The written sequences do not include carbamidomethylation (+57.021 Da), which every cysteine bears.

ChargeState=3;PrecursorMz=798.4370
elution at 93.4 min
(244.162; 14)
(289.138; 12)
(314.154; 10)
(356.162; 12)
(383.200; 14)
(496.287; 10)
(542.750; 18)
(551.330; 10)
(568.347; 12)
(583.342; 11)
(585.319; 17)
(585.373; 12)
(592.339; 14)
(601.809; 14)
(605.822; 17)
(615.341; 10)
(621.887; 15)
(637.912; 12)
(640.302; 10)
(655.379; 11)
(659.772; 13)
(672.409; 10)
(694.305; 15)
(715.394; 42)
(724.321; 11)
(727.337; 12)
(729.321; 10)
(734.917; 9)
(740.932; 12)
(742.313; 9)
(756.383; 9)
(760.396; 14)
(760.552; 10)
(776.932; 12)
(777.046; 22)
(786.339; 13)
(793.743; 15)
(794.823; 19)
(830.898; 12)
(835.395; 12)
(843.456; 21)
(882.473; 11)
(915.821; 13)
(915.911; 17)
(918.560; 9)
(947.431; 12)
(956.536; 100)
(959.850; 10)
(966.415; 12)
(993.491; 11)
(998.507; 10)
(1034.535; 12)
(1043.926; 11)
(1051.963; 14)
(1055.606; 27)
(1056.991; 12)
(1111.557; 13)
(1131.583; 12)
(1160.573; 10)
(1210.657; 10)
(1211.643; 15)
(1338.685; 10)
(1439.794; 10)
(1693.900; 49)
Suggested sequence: LLVTWSPEQGVQVLQTELQPK
Confidence in the match: probable, 90%
Modified residues: none | Monoisotopic mass: 2392.3002 Da | Precursor mass error: -4.6 ppm | Explained intensity: 34% | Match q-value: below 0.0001
Fragment annotation: 244.162 [y2] | 583.342 [y10-H2O++] | 592.339 [y10++] | 715.394 [y6] | 843.456 [y7] | 882.473 [y16-NH3++] | 956.536 [y8] | 1034.535 [y18++] | 1055.606 [y9] | 1111.557 [b10] | 1210.657 [b11] | 1338.685 [b12] | 1693.900 [y15]

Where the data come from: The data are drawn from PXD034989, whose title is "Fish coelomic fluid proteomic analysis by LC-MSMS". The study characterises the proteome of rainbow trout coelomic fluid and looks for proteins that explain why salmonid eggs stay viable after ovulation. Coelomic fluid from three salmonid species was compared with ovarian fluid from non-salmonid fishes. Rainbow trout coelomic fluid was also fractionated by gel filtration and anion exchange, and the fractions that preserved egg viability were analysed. Proteolysis: trypsin. Run on timsTOF Pro.